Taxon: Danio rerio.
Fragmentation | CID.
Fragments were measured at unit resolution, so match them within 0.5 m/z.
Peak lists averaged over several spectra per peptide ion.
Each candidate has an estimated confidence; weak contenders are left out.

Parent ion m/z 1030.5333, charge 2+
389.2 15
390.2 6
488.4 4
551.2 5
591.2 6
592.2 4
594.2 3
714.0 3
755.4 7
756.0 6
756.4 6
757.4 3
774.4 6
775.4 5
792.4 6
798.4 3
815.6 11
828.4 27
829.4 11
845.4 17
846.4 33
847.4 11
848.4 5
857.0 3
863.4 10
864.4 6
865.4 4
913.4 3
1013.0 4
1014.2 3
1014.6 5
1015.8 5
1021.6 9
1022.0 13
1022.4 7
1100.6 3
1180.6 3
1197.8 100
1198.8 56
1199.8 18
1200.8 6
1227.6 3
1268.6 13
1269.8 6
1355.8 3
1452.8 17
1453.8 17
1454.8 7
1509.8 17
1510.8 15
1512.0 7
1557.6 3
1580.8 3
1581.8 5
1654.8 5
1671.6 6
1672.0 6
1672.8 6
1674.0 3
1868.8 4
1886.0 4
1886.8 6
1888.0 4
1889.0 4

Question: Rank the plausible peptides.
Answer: AYNMAGPSAPATLQQAVTIR
Match probability: 99%

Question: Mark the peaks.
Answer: 389.2 y3; 390.2 y3+i; 488.4 y4; 551.2 b5; 591.2 b6-17; 755.4 y15^2; 774.4 b8-18; 792.4 b8; 798.4 y7-17; 815.6 y7; 845.4 b9-18; 846.4 b9-17; 847.4 b9-17+i; 863.4 b9; 864.4 b9+i; 913.4 y18^2; 1021.6 precursor-18^2; 1100.6 y10; 1180.6 y11-17; 1197.8 y11; 1198.8 y11+i; 1227.6 b13-18; 1268.6 y12; 1355.8 y13; 1452.8 y14; 1453.8 y14+i; 1509.8 y15; 1510.8 y15+i; 1580.8 y16; 1654.8 b17-17; 1886.0 b19

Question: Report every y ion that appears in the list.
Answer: y3, y4, y7, y10, y11, y12, y13, y14, y15, y16 and y18.

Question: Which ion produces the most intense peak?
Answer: m/z 1197.8 is due to y11, that is, the last 11 residues (PATLQQAVTIR), charge 1+.

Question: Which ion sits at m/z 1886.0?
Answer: For m/z 1886.0, the assignment is b19: the first 19 residues (AYNMAGPSAPATLQQAVTI), charge 1+.

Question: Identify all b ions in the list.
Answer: b5, b8, b9 and b19.